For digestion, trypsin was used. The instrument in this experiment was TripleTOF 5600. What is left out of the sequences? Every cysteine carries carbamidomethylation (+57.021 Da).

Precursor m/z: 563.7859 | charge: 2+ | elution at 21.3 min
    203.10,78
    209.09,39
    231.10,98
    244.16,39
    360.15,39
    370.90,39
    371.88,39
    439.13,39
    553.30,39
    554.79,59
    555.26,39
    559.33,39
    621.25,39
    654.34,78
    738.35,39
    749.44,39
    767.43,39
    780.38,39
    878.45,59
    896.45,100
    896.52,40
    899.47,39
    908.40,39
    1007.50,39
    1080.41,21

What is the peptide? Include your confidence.
TEELTYKDK [0.98]

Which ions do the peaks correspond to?
203.10 [a2+], 231.10 [b2+], 360.15 [b3+], 553.30 [y4+], 554.79 [prec-H2O++], 654.34 [y5+], 767.43 [y6+], 878.45 [y7-H2O+], 896.45 [y7+], 1007.50 [y8-H2O+]

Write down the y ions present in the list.
y4, y5, y6 and y7.

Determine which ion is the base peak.
The ion y7+ accounts for m/z 896.45: the last 7 residues (ELTYKDK), charge 1+.